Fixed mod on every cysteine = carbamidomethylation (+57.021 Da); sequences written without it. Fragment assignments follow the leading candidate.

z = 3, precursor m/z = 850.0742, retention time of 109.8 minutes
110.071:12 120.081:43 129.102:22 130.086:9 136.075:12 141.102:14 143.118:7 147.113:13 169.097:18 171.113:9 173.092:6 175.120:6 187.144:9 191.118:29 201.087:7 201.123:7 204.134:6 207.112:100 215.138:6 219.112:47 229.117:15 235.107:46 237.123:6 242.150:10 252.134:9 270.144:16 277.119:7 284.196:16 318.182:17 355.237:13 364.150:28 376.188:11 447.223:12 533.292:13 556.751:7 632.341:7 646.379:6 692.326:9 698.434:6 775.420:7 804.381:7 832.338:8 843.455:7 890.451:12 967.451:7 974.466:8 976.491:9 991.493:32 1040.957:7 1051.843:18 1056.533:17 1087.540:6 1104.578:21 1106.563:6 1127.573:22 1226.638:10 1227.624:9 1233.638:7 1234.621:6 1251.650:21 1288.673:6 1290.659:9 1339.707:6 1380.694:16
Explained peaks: 110.07 -> H immonium | 120.08 -> F immonium | 129.10 -> y1-H2O+ | 130.09 -> y1-NH3+ | 147.11 -> y1+ | 556.75 -> b9++ | 692.33 -> y6+ | 967.45 -> y9+
Candidates:
1. RHPCEDIFGVQLEGAFPDTMTK 60%
Another precursor seems to contribute: AFVEFLTDEIKEEK (2+, m/z 849.43): 219.11 -> b2+ | 318.18 -> b3+ | 447.22 -> b4+ | 533.29 -> y4+ | 646.38 -> y5+ | 775.42 -> y6+ | 890.45 -> y7+ | 991.49 -> y8+ | 1104.58 -> y9+ | 1251.65 -> y10+ | 1380.69 -> y11+

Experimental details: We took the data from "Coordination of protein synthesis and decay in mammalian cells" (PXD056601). The sample originates from Mus musculus. The study asks how changes in global protein synthesis rates alter protein degradation and dilution rates in mammalian cells. It combines live-cell imaging and modelling with label-free proteomics of mouse fibroblasts (NIH/3T3) and mouse embryonic stem cells (CGR8) treated with cycloheximide or DMSO vehicle. Digestion enzyme: trypsin. Spectra were acquired by HCD fragmentation; the instrument was Orbitrap Exploris 480.